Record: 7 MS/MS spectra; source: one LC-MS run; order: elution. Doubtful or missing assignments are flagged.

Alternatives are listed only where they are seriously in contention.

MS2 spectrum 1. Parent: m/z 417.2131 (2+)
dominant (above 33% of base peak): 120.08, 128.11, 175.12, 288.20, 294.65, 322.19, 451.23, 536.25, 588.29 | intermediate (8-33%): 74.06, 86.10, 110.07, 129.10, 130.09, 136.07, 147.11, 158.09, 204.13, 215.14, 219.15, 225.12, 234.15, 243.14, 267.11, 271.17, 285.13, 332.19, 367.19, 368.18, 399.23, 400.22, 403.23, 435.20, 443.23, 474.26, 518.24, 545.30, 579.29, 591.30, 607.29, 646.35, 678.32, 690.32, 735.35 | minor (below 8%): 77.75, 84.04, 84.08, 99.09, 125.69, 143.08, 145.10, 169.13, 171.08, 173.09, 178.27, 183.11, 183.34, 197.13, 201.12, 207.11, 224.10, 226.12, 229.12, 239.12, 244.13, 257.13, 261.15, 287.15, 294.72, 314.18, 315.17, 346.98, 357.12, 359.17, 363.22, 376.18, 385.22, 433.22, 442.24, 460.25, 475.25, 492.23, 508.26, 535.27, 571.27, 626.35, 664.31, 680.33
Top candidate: [+42.0106]-LAATC[+71.0371]NK
Assignment confidence: probable, 90%
Fragment annotation: 147.11 y1 | 261.15 y2 | 435.20 y3 | 536.25 y4 | 607.29 y5 | 678.32 y6 | 399.23 b4 | 129.10 y1-H2O | 130.09 y1-NH3 | 244.13 y2-NH3 | 518.24 y4-H2O | 128.11 a1 | 74.06 imm(T) | 84.08 imm(K-NH3) | 86.10 imm(L/I)

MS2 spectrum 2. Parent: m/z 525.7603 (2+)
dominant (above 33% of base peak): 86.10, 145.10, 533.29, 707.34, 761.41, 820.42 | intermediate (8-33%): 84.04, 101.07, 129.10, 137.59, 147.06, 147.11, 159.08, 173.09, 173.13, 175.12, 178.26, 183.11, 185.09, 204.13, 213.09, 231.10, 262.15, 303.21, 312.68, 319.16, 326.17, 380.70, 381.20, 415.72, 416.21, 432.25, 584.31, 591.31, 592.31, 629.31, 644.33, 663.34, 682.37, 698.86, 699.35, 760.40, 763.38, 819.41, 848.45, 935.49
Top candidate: ETIC[+71.0371]TIDGK
Assignment confidence: probable, 90%
Fragment annotation: 204.13 y2 | 319.16 y3 | 432.25 y4 | 533.29 y5 | 707.34 y6 | 820.42 y7 | 231.10 b2 | 129.10 y1-H2O | 213.09 b2-H2O | 326.17 b3-H2O | 84.04 imm(E-H2O) | 86.10 imm(L/I)

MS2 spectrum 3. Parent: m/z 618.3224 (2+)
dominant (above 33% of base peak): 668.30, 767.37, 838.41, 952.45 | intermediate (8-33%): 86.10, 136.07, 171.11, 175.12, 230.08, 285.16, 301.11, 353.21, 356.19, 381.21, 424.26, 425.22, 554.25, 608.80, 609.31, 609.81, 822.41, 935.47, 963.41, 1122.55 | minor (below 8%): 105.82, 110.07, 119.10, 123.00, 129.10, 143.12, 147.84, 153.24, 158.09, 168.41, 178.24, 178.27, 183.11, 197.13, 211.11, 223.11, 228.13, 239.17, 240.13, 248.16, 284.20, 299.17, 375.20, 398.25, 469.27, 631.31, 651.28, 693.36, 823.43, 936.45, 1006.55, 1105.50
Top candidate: LGINAVNESYR
Assignment confidence: secure, 99%
Precursor mass error: -0.3 ppm
Matched intensity: 69%
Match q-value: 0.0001
Fragment annotation: 175.12 y1 | 425.22 y3 | 554.25 y4 | 668.30 y5 | 767.37 y6 | 838.41 y7 | 952.45 y8 | 1122.55 y10 | 171.11 b2 | 284.20 b3 | 398.25 b4 | 469.27 b5 | 158.09 y1-NH3 | 651.28 y5-NH3 | 381.21 b4-NH3 | 143.12 a2 | 609.31 precursor-H2O(2+) | 609.81 precursor-NH3(2+) | 228.13 internal IN | 285.16 internal GIN | 299.17 internal INA | 356.19 internal GINA | 86.10 imm(L/I) | 136.07 imm(Y)

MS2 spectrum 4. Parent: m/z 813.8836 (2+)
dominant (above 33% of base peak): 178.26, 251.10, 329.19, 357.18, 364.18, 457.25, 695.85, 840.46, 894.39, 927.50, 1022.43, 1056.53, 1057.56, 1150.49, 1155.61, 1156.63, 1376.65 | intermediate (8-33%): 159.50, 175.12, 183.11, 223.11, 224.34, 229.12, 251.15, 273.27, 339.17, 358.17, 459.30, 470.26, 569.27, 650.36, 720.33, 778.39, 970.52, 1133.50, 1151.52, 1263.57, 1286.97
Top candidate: SYLIQQC[+71.0371]GMEEVR
Assignment confidence: probable, 90%
Fragment annotation: 175.12 y1 | 720.33 y6 | 894.39 y7 | 1022.43 y8 | 1150.49 y9 | 1263.57 y10 | 1376.65 y11 | 251.10 b2 | 364.18 b3 | 223.11 a2

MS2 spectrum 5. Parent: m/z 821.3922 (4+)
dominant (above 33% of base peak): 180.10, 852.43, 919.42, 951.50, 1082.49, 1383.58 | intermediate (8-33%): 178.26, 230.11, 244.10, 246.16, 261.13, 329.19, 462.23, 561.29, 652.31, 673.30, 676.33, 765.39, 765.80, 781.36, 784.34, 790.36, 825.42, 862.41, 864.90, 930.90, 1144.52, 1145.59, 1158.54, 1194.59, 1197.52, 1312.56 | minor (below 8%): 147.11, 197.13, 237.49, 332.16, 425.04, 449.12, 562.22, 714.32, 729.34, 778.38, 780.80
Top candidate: TQVPHVYTMSPTKEEMTQNEVSITC[+71.0371]MVK
Assignment confidence: probable, 90%
Fragment annotation: 147.11 y1 | 652.31 y5 | 765.39 y6 | 852.43 y7 | 951.50 y8 | 1194.59 y10 | 230.11 b2 | 329.19 b3 | 825.42 b7 | 864.90 b15(2+)

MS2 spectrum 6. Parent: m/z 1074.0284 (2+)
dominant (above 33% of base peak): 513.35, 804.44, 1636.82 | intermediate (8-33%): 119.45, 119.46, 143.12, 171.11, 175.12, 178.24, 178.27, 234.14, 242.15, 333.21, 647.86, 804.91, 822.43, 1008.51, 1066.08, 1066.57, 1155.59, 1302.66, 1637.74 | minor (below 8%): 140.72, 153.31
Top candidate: AVATEANSTFFSVSSSDLVSK
Assignment confidence: probable, 90%
Precursor mass error: -0.3 ppm
Matched intensity: 28%
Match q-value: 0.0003
Fragment annotation: 234.14 y2 | 333.21 y3 | 822.43 y8 | 1008.51 y10 | 1155.59 y11 | 1302.66 y12 | 171.11 b2 | 242.15 b3 | 143.12 a2

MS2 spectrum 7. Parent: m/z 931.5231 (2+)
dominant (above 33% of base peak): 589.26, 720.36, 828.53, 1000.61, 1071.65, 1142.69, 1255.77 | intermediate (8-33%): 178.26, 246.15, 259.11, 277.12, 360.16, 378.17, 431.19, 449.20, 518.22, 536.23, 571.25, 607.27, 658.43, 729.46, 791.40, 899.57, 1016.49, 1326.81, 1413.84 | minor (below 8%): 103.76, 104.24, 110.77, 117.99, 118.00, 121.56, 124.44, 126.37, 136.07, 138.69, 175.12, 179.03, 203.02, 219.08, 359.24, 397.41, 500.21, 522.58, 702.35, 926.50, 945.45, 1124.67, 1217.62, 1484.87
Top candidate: ADVYSALLLLWEILSR
Assignment confidence: favoured, 65%
Other candidates: ADVYSLALLLWEILSR, outside chance, 10%
These differ by one swap of neighbours.
Fragment annotation, assuming the first: 175.12 y1 | 1142.69 y9 | 1255.77 y10 | 1326.81 y11 | 1413.84 y12 | 449.20 b4 | 536.23 b5 | 607.27 b6 | 720.36 b7 | 1124.67 y9-H2O | 431.19 b4-H2O | 518.22 b5-H2O | 589.26 b6-H2O | 702.35 b7-H2O | 378.17 internal DVY | 136.07 imm(Y)

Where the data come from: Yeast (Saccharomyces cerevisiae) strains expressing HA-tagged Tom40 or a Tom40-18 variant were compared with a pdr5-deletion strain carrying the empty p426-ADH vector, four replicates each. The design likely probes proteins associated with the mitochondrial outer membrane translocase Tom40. Conditions of this sample: organism: Saccharomyces cerevisiae. For digestion, trypsin was used. The spectra were recorded with HCD fragmentation.